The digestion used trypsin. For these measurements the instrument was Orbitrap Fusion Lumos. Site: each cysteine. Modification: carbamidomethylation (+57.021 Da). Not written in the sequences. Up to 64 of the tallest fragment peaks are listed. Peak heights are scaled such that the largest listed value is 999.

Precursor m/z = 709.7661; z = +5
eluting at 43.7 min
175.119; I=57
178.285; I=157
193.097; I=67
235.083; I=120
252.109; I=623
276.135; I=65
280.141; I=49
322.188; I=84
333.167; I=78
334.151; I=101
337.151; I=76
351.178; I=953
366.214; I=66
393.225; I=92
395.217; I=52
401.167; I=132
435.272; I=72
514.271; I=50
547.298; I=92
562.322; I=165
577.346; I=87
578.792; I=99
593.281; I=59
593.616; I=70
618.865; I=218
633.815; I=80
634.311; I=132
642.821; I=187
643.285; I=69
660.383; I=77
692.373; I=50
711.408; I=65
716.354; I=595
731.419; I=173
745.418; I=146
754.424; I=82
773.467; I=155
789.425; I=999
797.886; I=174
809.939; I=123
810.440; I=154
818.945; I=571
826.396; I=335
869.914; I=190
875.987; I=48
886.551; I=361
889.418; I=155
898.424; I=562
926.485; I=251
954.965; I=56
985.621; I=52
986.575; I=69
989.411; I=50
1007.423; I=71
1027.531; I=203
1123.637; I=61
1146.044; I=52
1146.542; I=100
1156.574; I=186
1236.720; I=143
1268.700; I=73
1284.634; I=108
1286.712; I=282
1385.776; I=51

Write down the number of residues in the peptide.
Residue count: 32.

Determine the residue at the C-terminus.
Arginine [R].

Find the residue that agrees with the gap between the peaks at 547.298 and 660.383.
Spacing 113.085 -> leucine or isoleucine (L/I), residue mass 113.084.

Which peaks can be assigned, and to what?
175.119: y1 +R, 322.188: y2 +F, 435.272: y3 +L, 692.373: y5 +QE, 789.425: y6 +P, 395.217: y6^2, 926.485: y7 +H, 1027.531: y8 +T, 514.271: y8^2, 1156.574: y9 +E, 578.792: y9^2, 1284.634: y10 +Q, 642.821: y10^2, 716.354: y11^2 +F, 797.886: y12^2 +Y, 826.396: y13^2 +G, 869.914: y14^2 +S, 898.424: y15^2 +G, 954.965: y16^2 +I, 252.109: b2 +NH, 351.178: b3 +V, 547.298: b5 +PV, 660.383: b6 +L, 731.419: b7 +A, 366.214: b7^2, 986.575: b10 +IAA, 1123.637: b11 +H, 562.322: b11^2, 1236.720: b12 +I, 618.865: b12^2, 754.424: b15^2 +PSS, 818.945: b16^2 +E, 633.815: y10-18^2, 634.311: y10-17^2, 889.418: y15-18^2, 1146.044: y20-18^2, 1146.542: y20-17^2, 235.083: b2-17, 333.167: b3-18, 334.151: b3-17, 745.418: b15-18^2, 809.939: b16-18^2, 276.135: int(FQ), 280.141: int(AAH), 393.225: int(IAAH), 401.167: int(PSSE), 810.440: b16-18^2 isotope

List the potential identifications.
NHVPVLAIAAHIPSSEIGSGYFQETHPQELFR, firm, 99%